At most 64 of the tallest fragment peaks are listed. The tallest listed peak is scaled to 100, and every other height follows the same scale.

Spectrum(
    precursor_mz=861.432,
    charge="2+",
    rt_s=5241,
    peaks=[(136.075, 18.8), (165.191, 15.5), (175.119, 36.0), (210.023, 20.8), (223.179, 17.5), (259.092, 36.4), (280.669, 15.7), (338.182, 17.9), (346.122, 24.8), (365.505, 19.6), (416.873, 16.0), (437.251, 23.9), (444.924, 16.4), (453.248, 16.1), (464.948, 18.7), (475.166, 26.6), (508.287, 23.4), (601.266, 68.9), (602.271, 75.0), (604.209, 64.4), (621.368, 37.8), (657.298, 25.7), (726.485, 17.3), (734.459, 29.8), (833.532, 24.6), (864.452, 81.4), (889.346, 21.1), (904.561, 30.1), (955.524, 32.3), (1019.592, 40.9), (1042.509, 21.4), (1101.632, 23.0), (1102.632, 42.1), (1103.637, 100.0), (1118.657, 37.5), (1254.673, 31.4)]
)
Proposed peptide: [Formyl]-STEEEVDAVILAVYR
Match confidence: leaning
Also possible: S[Formyl]TEEEVDAVILAVYR (doubtful); ST[Formyl]EEEVDAVILAVYR (doubtful)
Precursor neutral mass: 1720.849 Da
Labelled peaks (top candidate):
604.209 → b5
1019.592 → y9
621.368 → y5
1118.657 → y10
259.092 → internal EE
175.119 → y1
904.561 → y8
734.459 → y6
475.166 → b4
346.122 → b3
833.532 → y7
437.251 → y3
508.287 → y4
1101.632 → y10-17
889.346 → b8
136.075 → imm(Y)
338.182 → y2

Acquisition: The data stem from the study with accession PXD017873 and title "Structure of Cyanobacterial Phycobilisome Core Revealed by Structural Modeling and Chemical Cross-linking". Material from Synechocystis sp. PCC 6803 substr. GT-S was analysed. Sample conditions: treatment: BS3 chemical cross-linking. The sample was digested using trypsin. Recorded on Q Exactive HF.